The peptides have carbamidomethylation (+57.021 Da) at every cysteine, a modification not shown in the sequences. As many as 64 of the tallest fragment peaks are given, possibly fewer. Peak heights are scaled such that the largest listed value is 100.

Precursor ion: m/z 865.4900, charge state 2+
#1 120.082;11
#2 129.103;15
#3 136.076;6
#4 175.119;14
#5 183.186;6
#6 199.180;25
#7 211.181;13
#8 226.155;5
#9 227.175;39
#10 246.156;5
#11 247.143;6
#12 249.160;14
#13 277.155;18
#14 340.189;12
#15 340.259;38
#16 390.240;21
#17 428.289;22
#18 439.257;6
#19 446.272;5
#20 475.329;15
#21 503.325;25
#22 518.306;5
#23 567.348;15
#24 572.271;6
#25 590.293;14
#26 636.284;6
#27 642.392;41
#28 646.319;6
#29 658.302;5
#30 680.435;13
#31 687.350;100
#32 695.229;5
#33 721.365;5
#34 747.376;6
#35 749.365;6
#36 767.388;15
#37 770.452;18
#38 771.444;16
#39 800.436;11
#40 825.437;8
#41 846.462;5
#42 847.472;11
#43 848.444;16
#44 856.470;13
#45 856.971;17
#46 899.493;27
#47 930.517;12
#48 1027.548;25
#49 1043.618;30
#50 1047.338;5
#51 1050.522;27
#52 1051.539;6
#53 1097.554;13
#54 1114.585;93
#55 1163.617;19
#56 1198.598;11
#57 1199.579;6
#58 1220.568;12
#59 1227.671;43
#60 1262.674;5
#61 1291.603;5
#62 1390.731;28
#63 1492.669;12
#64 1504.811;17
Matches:
- ILLYISQQ(deam)QPVTVAR (70%)
- ILLYISQQQ(deam)PVTVAR (20%)
Positional isomers that this scan does not fully resolve.
Source protein: FK506-binding protein 15 (FKBP15, Q5T1M5)
Taxon: Homo sapiens
Measured neutral mass: 1728.965 Da
Marked peaks, assuming the first: [(136.076, "immonium Y"), (175.119, "y1"), (199.180, "a2"), (227.175, "b2"), (246.156, "y2"), (249.160, "internal-LY-CO"), (277.155, "internal-LY"), (340.259, "b3"), (390.240, "internal-LLY"), (446.272, "y4"), (475.329, "a4"), (503.325, "b4"), (642.392, "y6"), (687.350, "y12-NH3++"), (770.452, "y7"), (800.436, "y14-NH3++"), (899.493, "y8"), (1027.548, "y9"), (1097.554, "y10-NH3"), (1114.585, "y10"), (1227.671, "y11"), (1390.731, "y12")]

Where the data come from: Organism of origin: Homo sapiens. Enzyme used for proteolysis: trypsin. Fragmented by HCD.